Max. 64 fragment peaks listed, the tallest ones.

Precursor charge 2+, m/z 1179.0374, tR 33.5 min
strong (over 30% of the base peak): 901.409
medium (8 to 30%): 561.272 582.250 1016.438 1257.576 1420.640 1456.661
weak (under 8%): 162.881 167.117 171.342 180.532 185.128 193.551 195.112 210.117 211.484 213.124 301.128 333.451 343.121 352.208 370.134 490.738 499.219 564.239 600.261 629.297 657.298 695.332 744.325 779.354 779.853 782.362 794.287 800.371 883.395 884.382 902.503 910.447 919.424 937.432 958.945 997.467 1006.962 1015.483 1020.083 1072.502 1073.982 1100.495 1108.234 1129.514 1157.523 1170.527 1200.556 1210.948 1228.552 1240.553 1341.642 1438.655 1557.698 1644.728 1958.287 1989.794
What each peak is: a2 185.128; b2-H2O 195.112; b2 213.124; int(HY) 301.128; b5 499.219; y6 561.272; b6-H2O 582.250; b6 600.261; y13++ 629.297; b7-H2O 695.332; y15++ 779.354; y15++ 13C 779.853; b8-H2O 782.362; b8 800.371; y9-H2O 883.395; y9-NH3 884.382; y9 901.409; b9-H2O 919.424; b9 937.432; y20-H2O++ 1006.962; y10 1016.438; a10 1072.502; b10 1100.495; y11 1129.514; b11 1157.523; parent-NH3++ 1170.527; y12 1200.556; b12 1228.552; y13-NH3 1240.553; y13 1257.576; b13 1341.642; y14 1420.640; b14-H2O 1438.655; b14 1456.661; y15 1557.698; y16 1644.728
Matches:
* [Acetyl]-AVNDGTISHYGAIDPNEGGNTGR, medium

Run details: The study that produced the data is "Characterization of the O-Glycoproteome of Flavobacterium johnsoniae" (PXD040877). Species: Flavobacterium johnsoniae UW101. Conditions of this sample: strain: UW101; extract: SDS-PAGE gel bands, trypsin digest. Enzymatic digestion was performed using trypsin. The instrument was Orbitrap Fusion Lumos.